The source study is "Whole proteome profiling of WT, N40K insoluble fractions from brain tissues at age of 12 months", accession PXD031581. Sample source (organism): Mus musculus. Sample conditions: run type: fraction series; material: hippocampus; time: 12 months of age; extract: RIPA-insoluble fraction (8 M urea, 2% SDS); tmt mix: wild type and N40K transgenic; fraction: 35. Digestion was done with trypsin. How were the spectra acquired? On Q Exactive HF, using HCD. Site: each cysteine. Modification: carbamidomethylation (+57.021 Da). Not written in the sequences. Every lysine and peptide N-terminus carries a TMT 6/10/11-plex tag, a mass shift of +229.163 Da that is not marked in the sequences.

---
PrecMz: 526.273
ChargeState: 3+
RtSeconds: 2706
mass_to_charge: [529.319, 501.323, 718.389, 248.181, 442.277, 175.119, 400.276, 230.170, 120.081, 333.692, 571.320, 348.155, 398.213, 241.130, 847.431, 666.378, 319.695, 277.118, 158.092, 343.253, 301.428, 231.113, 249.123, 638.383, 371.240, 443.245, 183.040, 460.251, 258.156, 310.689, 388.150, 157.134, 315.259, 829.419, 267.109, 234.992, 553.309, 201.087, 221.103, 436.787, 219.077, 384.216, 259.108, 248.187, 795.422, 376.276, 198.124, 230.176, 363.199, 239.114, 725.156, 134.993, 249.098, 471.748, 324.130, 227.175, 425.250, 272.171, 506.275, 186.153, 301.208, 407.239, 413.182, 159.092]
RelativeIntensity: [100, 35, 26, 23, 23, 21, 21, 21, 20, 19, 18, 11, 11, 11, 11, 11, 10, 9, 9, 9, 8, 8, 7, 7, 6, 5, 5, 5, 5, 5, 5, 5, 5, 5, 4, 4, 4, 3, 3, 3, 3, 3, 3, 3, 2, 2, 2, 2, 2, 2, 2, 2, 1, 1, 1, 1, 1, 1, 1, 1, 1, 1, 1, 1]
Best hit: LGEHEFEALM[Oxidation]R
P(correct): 0.99
Formula: C66[13C]4H110N17[15N]O21S
Matched intensity: 75%
Bond coverage: 8 of 10
Taxon: Mus musculus
Precursor neutral mass: 1575.797 Da
Residues whose order the peaks leave open: A8-M10
Fragment assignments:
175.119 y(1) +R
506.275 y(4) +ALM[Oxidation]
343.253 b(1) +L
400.276 b(2) +G
529.319 b(3) +E
666.378 b(4) +H
333.692 b(4)^2+
795.422 b(5) +E
398.213 b(5)^2+
471.748 b(6)^2+ +F
158.092 y(1)-NH3
258.156 y(2)-CH4SO
371.240 y(3)-CH4SO
442.277 y(4)-CH4SO
571.320 y(5)-CH4SO
718.389 y(6)-CH4SO
847.431 y(7)-CH4SO
315.259 a(1)
501.323 a(3)
638.383 a(4)
201.087 internal EA
239.114 internal EH-CO
249.098 internal EH-H2O
249.123 internal EF-CO
259.108 internal EF-H2O
267.109 internal EH
277.118 internal EF
324.130 internal GEH
348.155 internal FEA
120.081 F immonium
230.170 tag ion